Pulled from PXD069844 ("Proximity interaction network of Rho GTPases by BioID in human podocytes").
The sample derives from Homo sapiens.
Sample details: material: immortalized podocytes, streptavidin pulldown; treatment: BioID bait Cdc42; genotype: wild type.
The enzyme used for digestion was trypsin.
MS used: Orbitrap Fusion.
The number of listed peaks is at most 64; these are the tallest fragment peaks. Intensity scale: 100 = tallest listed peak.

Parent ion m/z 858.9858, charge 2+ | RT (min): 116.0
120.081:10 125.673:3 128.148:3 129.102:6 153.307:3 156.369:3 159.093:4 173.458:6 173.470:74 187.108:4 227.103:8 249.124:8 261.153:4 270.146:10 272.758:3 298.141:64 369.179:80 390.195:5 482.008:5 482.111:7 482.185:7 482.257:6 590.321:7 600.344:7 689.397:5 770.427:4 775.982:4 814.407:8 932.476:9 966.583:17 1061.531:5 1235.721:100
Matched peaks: 187.11 int VS, 227.10 b2, 270.15 a3, 298.14 b3, 369.18 b4, 482.26 b5, 600.34 y5, 966.58 y9, 1235.72 y12
Plausible peptides:
#1 (fo)-TPAAIPATPVAVSQPIR - 40%